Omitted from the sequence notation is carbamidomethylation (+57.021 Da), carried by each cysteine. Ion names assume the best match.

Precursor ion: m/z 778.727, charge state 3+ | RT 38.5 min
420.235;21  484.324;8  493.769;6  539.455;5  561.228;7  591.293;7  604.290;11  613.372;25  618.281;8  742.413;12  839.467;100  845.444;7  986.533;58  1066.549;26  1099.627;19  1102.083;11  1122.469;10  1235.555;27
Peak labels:
  484.324 y4
  613.372 y5 +E
  742.413 y6 +E
  839.467 y7 +P
  420.235 y7++
  986.533 y8 +F
  493.769 y8++
  1099.627 y9 +I
  845.444 y14++
  1066.549 y18++
  1102.083 y19++ +A
  1122.469 b10
  1235.555 b11 +L
  618.281 b11++
  591.293 internal PHENL
Candidates, best first: {"MAAQDQPHENLIFPEEVLPR": "90%"}
Modifications: none
Matched intensity: 94%
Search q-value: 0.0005
Source protein: Photosystem II D2 protein (psbD, P56761)
Stretches of unproven order: A3-Q6, P7-N10, V17-R20

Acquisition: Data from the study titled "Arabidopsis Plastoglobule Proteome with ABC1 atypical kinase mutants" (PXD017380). The sample was obtained from Arabidopsis thaliana. The sample: strain: Col-0; time: 2.5 weeks growth; medium: soil, 16 hour photoperiod. The peptides result from digestion with trypsin. Data were collected on Q Exactive.